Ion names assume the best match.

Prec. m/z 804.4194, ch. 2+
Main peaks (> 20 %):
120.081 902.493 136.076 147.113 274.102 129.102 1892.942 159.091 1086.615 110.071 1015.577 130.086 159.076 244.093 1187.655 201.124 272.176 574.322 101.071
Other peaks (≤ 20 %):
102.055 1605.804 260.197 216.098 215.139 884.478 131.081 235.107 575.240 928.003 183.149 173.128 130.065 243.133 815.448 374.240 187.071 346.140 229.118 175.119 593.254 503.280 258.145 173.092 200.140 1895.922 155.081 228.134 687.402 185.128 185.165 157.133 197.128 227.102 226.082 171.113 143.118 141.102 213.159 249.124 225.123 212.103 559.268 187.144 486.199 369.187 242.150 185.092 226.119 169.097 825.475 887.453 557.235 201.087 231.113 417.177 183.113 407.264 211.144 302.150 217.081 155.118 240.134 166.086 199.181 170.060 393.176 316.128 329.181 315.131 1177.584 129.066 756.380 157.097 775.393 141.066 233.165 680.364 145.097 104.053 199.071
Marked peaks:
m/z 120.081: immonium F
m/z 902.493: y8
m/z 147.113: y1
m/z 274.102: b3
m/z 129.102: y1-H2O
m/z 1086.615: y10
m/z 1015.577: y9
m/z 130.086: y1-NH3
m/z 159.076: b2
m/z 1187.655: y11
m/z 574.322: y5
m/z 101.071: immonium Q
m/z 102.055: immonium E
m/z 260.197: y2
m/z 884.478: y8-H2O
m/z 131.081: a2
m/z 575.240: b6-H2O
m/z 374.240: y3
m/z 593.254: b6
m/z 503.280: y4
m/z 687.402: y6
m/z 329.181: int. ISQ
m/z 315.131: int. AEN
m/z 141.066: b2-H2O
Rank 1: SADFTAISQIAENLK
Posterior probability: 99%
Competing matches: nothing close
PTMs: none | Theoretical neutral mass: 1606.8203 Da | Bonds covered: 12 of 14 | Source protein: Matrilin-4 isoform X1 (matn4, A0AC58JRA4) | Position in protein: 874-888 | Organism: Danio rerio | Specificity: one end was not made by the enzyme | Stretches of unproven order: S1-A2, S8-Q9

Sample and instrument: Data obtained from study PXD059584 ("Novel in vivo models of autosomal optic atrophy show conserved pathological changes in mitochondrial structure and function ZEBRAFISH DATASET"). Sample: Danio rerio. Digestion: trypsin. Instrument for these spectra: Q Exactive. These are deconvoluted peaks, so an ion of higher charge, the precursor included, can appear at its 1+ m/z.